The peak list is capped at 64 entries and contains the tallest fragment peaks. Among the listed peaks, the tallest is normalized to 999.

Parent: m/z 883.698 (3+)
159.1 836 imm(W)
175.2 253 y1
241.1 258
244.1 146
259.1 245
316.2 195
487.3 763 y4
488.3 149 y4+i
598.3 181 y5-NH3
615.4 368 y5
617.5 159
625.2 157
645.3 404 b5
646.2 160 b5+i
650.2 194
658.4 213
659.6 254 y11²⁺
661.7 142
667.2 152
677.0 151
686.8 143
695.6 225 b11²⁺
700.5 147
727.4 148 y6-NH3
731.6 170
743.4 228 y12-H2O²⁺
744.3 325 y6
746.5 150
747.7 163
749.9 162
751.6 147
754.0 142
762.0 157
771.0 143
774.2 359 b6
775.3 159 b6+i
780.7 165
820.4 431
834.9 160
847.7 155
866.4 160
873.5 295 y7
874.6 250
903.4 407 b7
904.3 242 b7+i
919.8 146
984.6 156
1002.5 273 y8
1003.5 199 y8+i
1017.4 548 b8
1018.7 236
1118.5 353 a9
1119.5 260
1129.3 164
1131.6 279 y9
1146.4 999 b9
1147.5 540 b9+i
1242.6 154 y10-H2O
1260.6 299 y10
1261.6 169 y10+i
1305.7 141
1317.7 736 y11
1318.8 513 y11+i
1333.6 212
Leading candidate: REDEDEENEWGEEEEEQPSKR
Posterior probability: 99%
PTMs: none | Elemental formula: C106H157N31O49 | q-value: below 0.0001 | Protein: Spliceosome associated factor 3, U4/U6 recycling protein (Sart3, Q9JLI8) | Measured neutral mass: 2648.072 Da

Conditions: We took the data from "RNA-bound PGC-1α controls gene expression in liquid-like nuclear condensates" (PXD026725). Sample origin: Mus musculus. Proteins were proteolysed with trypsin. Expect fragment mass errors of up to 0.5 m/z.